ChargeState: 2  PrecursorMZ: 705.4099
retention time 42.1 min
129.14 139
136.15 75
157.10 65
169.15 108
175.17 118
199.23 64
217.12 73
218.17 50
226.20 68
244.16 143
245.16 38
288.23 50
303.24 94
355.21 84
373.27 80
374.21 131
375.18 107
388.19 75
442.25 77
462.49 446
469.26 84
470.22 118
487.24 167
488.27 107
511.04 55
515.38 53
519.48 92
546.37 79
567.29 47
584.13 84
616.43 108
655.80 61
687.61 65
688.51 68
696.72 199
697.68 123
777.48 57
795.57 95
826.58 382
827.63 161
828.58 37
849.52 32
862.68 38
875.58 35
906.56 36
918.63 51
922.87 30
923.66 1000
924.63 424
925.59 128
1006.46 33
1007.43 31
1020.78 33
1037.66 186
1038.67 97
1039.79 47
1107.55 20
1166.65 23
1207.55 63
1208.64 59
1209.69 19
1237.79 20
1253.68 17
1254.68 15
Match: VGSENPPLTVIRK
Estimated confidence: 99%
Elemental formula: C62H108N18O19
Precursor error: +1.0 ppm
Explained intensity: 67%
Bonds covered: 9 of 12
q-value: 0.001
Protein: Ras GTPase-activating-like protein IQGAP2 (IQGAP2, Q13576)
Organism: Homo sapiens
Specificity: one end was not made by the enzyme
Order not shown by the fragments: P7-L8, V10-I11, R12-K13
Peaks accounted for: 129.14 [a2 or y1-H2O]; 157.10 [b2]; 226.20 [b3-H2O]; 244.16 [b3]; 303.24 [y2]; 355.21 [b4-H2O]; 373.27 [b4]; 462.49 [y8^2]; 469.26 [b5-H2O]; 470.22 [b5-NH3]; 487.24 [b5]; 515.38 [y4]; 519.48 [y9^2]; 567.29 [b6-NH3]; 584.13 [y10^2 or b6]; 616.43 [y5]; 655.80 [y12^2]; 696.72 [precursor-H2O^2]; 777.48 [b8-NH3]; 826.58 [y7]; 827.63 [y7 M+1]; 906.56 [y8-NH3]; 923.66 [y8]; 924.63 [y8 M+1]; 1037.66 [y9]; 1038.67 [y9 M+1]; 1107.55 [b11]; 1166.65 [y10]; 1253.68 [y11]; 1254.68 [y11 M+1]

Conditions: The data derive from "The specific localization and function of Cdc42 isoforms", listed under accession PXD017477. Sample organism: Homo sapiens. Experimental condition: strain: HEK; material: cell lysate; extract: GFP-Trap immunoprecipitation, on-bead trypsin/LysC digest; time: 2 days after transfection. Digested with trypsin. Precursors were fragmented using HCD; instrument: Orbitrap Fusion. Fragment masses are of low resolution, good to about 0.5 m/z.